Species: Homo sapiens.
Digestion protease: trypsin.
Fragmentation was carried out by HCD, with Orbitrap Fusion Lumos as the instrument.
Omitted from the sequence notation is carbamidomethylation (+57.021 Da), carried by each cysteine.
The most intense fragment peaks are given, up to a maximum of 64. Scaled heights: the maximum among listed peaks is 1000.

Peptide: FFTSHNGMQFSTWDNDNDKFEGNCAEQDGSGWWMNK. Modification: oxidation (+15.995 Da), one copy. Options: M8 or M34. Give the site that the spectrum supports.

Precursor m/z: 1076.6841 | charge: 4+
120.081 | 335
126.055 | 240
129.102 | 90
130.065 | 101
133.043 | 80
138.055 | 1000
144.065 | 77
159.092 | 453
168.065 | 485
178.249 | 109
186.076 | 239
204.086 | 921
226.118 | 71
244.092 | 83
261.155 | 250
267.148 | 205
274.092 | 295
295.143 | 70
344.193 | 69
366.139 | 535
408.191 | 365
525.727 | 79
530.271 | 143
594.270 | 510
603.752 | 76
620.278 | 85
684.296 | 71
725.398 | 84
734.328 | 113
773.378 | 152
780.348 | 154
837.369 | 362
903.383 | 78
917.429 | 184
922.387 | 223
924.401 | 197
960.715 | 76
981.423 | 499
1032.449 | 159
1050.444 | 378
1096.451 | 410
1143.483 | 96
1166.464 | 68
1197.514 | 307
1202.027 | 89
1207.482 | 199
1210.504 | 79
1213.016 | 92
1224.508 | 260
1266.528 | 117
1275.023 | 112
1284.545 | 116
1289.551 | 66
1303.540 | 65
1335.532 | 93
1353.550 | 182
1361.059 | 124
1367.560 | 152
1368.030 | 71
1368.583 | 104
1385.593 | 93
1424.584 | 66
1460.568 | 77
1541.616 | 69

So it is M34: FFTSHNGMQFSTWDNDNDKFEGNCAEQDGSGWWM(+15.99)NK. Looking at y(4) at 594.270, y(8) at 981.423 and y(9) at 1096.451, the match is with M34, not with M8.

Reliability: confident, 99%
Ions assigned:
mz,ion
594.270,y(4)
981.423,y(8)
159.092,immonium W
1096.451,y(9)
1050.444,b(9)
408.191,y(3)
837.369,y(6)
120.081,immonium F
1197.514,b(10)
1224.508,y(10)
261.155,y(2)
922.387,b(8)
267.148,a(2)
1207.482,y(10)-17
924.401,y(7)
917.429,y(8)-64
1353.550,y(11)
1032.449,y(9)-64
780.348,y(5)
530.271,y(4)-64
1266.528,b(11)-18
1284.545,b(11)
734.328,b(6)
1275.023,b(21)^2+
1335.532,y(11)-18
1385.593,b(12)
129.102,y(1)-18
620.278,b(5)
244.092,internal QD
133.043,immonium C(cam)
525.727,b(9)^2+
1210.504,b(20)^2+
603.752,y(10)-18^2+
960.715,b(24)^3+
684.296,b(12)-18^2+
295.143,b(2)
344.193,y(3)-64
1289.551,y(11)-64
1424.584,y(12)
1303.540,b(22)^2+